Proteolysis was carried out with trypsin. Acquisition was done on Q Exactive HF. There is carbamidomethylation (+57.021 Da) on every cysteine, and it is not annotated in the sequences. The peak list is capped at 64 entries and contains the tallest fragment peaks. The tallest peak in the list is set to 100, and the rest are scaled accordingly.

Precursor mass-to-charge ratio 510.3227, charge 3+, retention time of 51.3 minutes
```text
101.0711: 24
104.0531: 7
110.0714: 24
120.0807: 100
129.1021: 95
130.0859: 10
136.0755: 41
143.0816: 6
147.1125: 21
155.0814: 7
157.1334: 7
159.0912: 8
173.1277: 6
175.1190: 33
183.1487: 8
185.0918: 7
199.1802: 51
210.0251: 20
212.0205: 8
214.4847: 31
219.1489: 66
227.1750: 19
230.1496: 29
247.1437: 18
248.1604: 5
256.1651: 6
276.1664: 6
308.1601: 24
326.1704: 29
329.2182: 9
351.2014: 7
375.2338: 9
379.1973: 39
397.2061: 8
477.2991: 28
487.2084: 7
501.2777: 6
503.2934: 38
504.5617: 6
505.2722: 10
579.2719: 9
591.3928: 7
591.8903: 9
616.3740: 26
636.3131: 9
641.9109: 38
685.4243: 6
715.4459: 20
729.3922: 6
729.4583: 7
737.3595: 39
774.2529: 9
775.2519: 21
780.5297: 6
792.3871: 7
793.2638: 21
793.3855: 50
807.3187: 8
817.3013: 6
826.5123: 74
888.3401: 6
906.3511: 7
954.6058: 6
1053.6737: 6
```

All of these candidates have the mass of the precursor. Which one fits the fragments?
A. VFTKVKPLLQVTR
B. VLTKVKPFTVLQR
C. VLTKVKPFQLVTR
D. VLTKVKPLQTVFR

Candidate A.

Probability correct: 0.99
Peak identities: 175.12 = y1, 276.17 = y2, 375.23 = y3, 503.29 = y4, 616.37 = y5, 729.46 = y6, 826.51 = y7, 954.61 = y8, 1053.67 = y9, 591.39 = y10^2, 641.91 = y11^2, 715.45 = y12^2, 477.30 = y12^3, 247.14 = b2, 219.15 = a2, 329.22 = TKV internal, 101.07 = imm(Q), 120.08 = imm(F), 591.89 = y10^2 13C